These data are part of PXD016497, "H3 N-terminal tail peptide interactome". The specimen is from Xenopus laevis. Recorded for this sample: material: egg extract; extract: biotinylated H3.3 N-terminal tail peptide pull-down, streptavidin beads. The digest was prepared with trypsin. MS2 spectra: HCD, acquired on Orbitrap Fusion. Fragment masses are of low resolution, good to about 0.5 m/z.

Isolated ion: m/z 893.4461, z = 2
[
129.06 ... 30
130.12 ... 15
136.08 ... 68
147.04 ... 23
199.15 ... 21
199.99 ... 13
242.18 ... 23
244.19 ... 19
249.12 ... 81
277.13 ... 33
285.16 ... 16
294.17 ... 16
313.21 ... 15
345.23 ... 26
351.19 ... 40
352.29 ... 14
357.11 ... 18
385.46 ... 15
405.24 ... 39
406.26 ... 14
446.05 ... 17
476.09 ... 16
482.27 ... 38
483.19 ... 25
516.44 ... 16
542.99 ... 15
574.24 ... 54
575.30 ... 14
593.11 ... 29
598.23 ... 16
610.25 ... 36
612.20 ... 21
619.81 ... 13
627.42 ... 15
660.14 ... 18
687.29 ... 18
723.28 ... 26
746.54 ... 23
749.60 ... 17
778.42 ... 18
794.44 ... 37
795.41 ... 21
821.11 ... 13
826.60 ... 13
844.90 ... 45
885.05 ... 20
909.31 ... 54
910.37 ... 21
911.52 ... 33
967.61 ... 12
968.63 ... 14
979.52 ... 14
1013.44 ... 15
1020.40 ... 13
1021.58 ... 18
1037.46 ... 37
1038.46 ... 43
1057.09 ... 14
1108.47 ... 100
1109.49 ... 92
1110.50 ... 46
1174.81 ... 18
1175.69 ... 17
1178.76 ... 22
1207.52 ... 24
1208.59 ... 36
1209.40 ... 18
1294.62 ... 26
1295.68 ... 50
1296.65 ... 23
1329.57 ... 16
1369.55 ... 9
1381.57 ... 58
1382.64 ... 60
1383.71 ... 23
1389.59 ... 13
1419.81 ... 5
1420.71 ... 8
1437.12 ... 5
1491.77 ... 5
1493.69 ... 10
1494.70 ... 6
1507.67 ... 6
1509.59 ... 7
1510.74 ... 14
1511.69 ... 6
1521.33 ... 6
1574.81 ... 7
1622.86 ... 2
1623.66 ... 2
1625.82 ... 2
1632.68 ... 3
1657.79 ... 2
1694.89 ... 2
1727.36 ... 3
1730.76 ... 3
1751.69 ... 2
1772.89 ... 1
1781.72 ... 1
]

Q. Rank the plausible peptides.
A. YLQSSVAQDALQMGFK (confidence 0.99)

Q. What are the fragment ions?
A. y10 (1108.47), a2 (249.12), y13 M+1 (1382.64), y13 (1381.57), y8 (909.31), y3 (351.19), b3 (405.24), y4 (482.27), y7 (794.44), y9 (1037.46), y5 (610.25), b2 (277.13), y1-H2O (129.06), y6 (723.28), y12 (1294.62), y11 (1207.52), y1 (147.04), y8 M+1 (910.37), y7 M+1 (795.41), b6-H2O (660.14), y2 (294.17), b3 M+1 (406.26), y9-NH3 (1020.40), y14 (1509.59), y14-H2O (1491.77)

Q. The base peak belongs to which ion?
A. For m/z 1108.47, the assignment is y10: the last 10 residues (AQDALQMGFK), charge 1+.

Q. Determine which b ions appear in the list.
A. b2 and b3.

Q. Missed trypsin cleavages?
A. Zero missed sites.